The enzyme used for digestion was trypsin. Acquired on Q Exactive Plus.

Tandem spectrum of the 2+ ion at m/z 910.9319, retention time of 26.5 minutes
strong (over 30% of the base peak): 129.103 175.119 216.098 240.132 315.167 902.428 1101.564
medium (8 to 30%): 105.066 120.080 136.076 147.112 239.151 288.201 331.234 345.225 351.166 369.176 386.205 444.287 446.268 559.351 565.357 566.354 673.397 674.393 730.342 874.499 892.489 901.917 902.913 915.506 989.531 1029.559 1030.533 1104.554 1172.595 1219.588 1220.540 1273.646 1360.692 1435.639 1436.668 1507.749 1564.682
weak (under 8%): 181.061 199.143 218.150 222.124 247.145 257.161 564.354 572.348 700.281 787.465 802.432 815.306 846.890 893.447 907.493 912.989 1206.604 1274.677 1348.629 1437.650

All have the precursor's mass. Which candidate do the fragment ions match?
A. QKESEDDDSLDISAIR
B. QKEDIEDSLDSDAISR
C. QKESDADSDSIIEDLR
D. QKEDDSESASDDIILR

A. Matched fragment ions of the b and y series: 16 for A, 7 for B, 8 for C and 8 for D.

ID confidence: confident, 99%
Identified fragments:
- 175.119: y1+
- 239.151: b2-H2O+
- 240.132: b2-NH3+
- 257.161: b2+
- 288.201: y2+
- 369.176: b3-NH3+
- 386.205: b3+
- 446.268: y4+
- 559.351: y5+
- 674.393: y6+
- 700.281: b6-NH3+
- 787.465: y7+
- 815.306: b7-NH3+
- 846.890: y15++
- 874.499: y8+
- 901.917: precursor-H2O++
- 902.428: precursor-NH3++
- 989.531: y9+
- 1104.554: y10+
- 1219.588: y11+
- 1348.629: y12+
- 1435.639: y13+
- 1564.682: y14+